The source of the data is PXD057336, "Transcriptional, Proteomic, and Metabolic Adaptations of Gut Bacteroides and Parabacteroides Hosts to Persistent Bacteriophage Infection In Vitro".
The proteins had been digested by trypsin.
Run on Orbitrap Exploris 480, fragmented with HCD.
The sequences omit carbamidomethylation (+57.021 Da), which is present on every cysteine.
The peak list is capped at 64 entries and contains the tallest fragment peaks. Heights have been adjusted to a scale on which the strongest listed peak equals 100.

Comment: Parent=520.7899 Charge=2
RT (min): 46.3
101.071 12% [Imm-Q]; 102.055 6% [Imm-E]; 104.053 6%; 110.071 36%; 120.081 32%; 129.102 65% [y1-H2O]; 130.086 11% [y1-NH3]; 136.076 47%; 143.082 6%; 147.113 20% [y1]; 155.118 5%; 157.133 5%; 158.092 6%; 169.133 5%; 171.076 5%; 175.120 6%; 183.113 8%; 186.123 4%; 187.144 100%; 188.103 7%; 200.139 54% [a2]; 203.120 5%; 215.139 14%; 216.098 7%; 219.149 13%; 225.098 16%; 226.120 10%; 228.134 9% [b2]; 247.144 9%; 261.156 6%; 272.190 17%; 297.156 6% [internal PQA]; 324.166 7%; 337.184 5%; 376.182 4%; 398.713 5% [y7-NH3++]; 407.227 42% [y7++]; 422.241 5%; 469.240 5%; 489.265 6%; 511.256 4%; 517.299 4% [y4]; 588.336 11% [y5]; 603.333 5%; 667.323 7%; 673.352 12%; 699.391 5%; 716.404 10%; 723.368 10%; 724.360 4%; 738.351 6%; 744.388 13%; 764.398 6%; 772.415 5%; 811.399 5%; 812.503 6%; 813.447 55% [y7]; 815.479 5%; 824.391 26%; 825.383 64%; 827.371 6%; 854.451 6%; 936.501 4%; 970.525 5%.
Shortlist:
* NLPQAIQEK	99%
Modifications: none; Molecular formula: C45H77N13O15; Precursor mass error: -0.9 ppm; Matched intensity: 33%; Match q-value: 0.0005; Neutral mass: 1039.565 Da